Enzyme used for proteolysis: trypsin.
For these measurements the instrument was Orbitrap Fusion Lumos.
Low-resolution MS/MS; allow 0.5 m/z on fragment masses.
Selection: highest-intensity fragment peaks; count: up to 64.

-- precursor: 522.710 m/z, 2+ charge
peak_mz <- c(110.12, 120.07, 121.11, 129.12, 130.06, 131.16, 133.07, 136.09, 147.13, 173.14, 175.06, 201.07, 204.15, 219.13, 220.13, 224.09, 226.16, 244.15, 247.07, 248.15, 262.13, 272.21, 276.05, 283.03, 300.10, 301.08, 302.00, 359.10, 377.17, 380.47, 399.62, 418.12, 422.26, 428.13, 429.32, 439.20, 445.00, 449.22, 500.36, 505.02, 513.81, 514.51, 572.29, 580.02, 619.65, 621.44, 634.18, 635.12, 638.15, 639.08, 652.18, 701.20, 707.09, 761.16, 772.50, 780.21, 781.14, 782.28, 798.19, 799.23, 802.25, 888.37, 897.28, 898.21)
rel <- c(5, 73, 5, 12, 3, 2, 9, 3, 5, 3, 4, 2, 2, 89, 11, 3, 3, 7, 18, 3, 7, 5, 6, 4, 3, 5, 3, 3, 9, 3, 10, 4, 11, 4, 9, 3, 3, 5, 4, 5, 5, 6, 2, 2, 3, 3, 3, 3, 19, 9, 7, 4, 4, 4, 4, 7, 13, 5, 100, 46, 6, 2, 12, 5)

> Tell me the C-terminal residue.
Lysine (K).

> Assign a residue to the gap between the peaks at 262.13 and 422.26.
The gap amounts to 160.13; the matching residue is cysteine (C) with carbamidomethylation at residue mass 160.03.

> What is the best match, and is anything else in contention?
FVC(cam)DTC(cam)DK
Confidence: 99%
Lower-ranked matches: -

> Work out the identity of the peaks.
y1 (147.13); y2 (262.13); y3 (422.26); y5 (638.15); y6 (798.19); y6(2+) (399.62); y7 (897.28); b2 (247.07); y1-18 (129.12); y2-18 (244.15); y6-18 (780.21); y6-17 (781.14); a2 (219.13); y5+i (639.08); y6-17+i (782.28); y6+i (799.23)

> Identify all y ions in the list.
y1, y2, y3, y5, y6 and y7.

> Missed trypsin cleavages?
Count: 0.

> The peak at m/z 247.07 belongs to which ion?
m/z 247.07: b2, the first 2 residues (FV), charge 1+.

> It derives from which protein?
Ras-responsive element-binding protein 1 (RREB1, Q92766), residues 316 to 323.